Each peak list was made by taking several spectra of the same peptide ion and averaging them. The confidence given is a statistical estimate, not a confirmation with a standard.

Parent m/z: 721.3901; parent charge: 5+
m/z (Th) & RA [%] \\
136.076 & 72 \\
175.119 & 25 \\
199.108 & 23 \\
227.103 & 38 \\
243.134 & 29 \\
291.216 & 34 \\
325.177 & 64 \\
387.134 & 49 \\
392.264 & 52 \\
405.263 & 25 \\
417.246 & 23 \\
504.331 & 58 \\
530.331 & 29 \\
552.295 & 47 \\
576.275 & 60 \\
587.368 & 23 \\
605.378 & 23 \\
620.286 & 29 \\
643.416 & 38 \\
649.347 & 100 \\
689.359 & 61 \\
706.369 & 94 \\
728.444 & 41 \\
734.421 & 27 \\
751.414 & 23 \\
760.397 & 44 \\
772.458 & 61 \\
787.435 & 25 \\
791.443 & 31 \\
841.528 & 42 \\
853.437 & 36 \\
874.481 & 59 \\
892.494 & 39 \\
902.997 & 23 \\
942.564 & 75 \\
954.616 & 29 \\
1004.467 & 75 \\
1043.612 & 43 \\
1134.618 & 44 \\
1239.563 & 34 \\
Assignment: [+144.1021]-LFVTEGTLEYLLLDK[+144.1021]INIPEC[+57.0215]FGPC[+57.0215]TK[+144.1021]
Est. probability: 0.99
Next best: none found
Elemental formula: C157[13C]9H264N35[15N]3O46S2
Calculated mass: 3601.9141 Da
Bonds covered: 14 of 26
Species: Plasmodium falciparum
Residues whose order the peaks leave open: L1-F2, L8-E9, Y10-I18, P19-C21
Peaks accounted for: y1 +K[+144.1021] (291.216), y2 +T (392.264), y3 +C[+57.0215] (552.295), y4 +P (649.347), y4^2+ (325.177), y5 +G (706.369), y6 +F (853.437), y9 +PEC[+57.0215] (1239.563), y9^2+ (620.286), b2 +[+144.1021]-LF (405.263), b3 +V (504.331), b4 +T (605.378), b5 +E (734.421), b6 +G (791.443), b7 +T (892.494), b9 +LE (1134.618), b4-18 (587.368), b7-18 (874.481), internal-PE-28 (199.108), internal-PE (227.103), internal-LE (243.134), internal-PEC[+57.0215] (387.134), Y immonium (136.076)

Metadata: Sample: Plasmodium falciparum. Method used for fragmentation: HCD.